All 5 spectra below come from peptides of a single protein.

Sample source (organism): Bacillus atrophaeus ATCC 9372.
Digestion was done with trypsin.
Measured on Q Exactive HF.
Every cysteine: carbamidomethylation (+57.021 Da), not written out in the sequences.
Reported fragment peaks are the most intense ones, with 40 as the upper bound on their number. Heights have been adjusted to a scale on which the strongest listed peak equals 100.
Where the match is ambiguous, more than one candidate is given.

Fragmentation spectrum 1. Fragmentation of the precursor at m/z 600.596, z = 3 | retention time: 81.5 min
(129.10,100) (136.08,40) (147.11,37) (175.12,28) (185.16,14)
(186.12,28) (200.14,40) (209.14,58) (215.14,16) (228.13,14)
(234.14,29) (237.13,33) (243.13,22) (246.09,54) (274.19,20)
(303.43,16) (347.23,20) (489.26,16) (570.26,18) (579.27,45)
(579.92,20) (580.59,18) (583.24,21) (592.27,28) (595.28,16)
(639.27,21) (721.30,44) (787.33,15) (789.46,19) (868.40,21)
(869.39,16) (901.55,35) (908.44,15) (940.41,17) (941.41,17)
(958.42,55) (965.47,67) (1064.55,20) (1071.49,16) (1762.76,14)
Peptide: MNIFECHNYEDLSK (confidence 99%)
Assigned peaks: 147.11: y1 +K | 234.14: y2 +S | 347.23: y3 +L | 868.40: y7 | 721.30: y11++ | 246.09: b2 +MN | 129.10: y1-H2O | 136.08: Y immonium

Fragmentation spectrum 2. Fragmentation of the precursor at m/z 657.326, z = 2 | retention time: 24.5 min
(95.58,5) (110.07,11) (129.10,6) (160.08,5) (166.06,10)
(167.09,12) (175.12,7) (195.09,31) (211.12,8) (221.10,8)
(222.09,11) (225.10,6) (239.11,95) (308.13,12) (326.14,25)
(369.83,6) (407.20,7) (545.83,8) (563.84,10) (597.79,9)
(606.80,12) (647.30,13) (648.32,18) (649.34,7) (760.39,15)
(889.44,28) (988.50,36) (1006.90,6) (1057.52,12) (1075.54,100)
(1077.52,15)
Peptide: THSVELNEQTR (confidence 99%)
Assigned peaks: 175.12: y1 +R | 647.30: y5 | 760.39: y6 +L | 889.44: y7 +E | 988.50: y8 +V | 1075.54: y9 +S | 606.80: y10++ +H | 239.11: b2 +TH | 326.14: b3 +S | 1057.52: y9-H2O | 597.79: y10-H2O++ | 221.10: b2-H2O | 308.13: b3-H2O | 407.20: b4-H2O | 211.12: a2 | 648.32: prec-H2O++ | 225.10: internal-HS | 110.07: H immonium

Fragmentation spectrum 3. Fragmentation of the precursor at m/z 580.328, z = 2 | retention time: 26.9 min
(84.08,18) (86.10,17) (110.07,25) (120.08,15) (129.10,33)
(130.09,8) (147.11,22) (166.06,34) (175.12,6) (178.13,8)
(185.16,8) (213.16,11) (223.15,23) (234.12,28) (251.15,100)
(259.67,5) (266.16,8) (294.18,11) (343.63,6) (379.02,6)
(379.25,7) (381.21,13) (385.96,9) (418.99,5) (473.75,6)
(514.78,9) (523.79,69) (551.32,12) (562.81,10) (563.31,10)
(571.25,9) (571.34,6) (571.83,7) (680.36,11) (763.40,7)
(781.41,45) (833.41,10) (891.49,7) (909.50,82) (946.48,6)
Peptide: LHKTEGLSFK (confidence 99%)
Assigned peaks: 147.11: y1 +K | 294.18: y2 +F | 381.21: y3 +S | 551.32: y5 +GL | 680.36: y6 +E | 781.41: y7 +T | 909.50: y8 +K | 523.79: y9++ +H | 251.15: b2 +LH | 379.25: b3 +K | 129.10: y1-H2O | 130.09: y1-NH3 | 763.40: y7-H2O | 891.49: y8-H2O | 514.78: y9-H2O++ | 223.15: a2 | 266.16: internal-HK | 84.08: K-NH3 immonium | 86.10: L/I immonium | 110.07: H immonium | 120.08: F immonium

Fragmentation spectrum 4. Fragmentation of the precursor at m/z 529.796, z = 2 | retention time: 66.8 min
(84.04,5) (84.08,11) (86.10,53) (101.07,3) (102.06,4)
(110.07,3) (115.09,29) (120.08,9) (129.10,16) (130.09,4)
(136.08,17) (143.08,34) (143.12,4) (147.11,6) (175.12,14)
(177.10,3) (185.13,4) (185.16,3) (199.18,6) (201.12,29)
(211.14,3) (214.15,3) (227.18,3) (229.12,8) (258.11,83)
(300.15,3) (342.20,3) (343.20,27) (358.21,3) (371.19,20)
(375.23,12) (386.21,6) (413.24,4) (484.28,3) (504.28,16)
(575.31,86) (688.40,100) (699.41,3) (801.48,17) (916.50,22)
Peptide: AADIIAETVR (confidence 99%)
Assigned peaks: 175.12: y1 +R | 375.23: y3 +TV | 504.28: y4 +E | 575.31: y5 +A | 688.40: y6 +I | 801.48: y7 +I | 916.50: y8 +D | 143.08: b2 +AA | 258.11: b3 +D | 371.19: b4 +I | 358.21: y3-NH3 | 115.09: a2 | 343.20: a4 | 185.13: internal-IA | 199.18: internal-II-CO | 201.12: internal-TV | 227.18: internal-II | 229.12: internal-DI | 342.20: internal-DII | 413.24: internal-ADII | 84.04: E-H2O immonium | 86.10: L/I immonium | 102.06: E immonium

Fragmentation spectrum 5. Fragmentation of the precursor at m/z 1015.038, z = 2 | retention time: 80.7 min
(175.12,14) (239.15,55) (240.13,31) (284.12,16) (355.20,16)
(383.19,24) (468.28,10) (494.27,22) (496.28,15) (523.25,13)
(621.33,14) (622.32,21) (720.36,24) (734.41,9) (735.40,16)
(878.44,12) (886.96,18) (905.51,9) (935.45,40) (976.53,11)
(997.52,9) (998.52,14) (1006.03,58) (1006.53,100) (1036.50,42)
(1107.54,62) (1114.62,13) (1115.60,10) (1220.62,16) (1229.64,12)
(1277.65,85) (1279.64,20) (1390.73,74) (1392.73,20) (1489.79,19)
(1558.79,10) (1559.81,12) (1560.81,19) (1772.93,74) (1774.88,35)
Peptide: QKPDAVLGLATGGTPEGVYR (confidence 99%)
Assigned peaks: 175.12: y1 +R | 494.27: y4 +GVY | 720.36: y6 +PE | 878.44: y8 +GT | 935.45: y9 +G | 1036.50: y10 +T | 1107.54: y11 +A | 1220.62: y12 +L | 1277.65: y13 +G | 1390.73: y14 +L | 1489.79: y15 +V | 1772.93: y18 +PDA | 886.96: y18++ | 239.15: b2-H2O | 240.13: b2-NH3 | 523.25: b5-NH3 | 621.33: b6-H2O | 622.32: b6-NH3 | 734.41: b7-H2O | 735.40: b7-NH3 | 905.51: b9-NH3 | 976.53: b10-NH3 | 1006.03: prec-H2O++ | 1006.53: prec-NH3++ | 284.12: internal-PDA | 383.19: internal-PDAV | 496.28: internal-PDAVL

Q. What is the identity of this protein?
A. Glucosamine-6-phosphate deaminase (nagB, A0ABM5M1L5).

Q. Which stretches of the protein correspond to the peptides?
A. MNIFECHNYEDLSK (1-14), AADIIAETVR (16-25), QKPDAVLGLATGGTPEGVYR (26-45), LHKTEGLSFK (50-59), THSVELNEQTR (152-162).

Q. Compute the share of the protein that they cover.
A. 65 of its 242 residues (27%).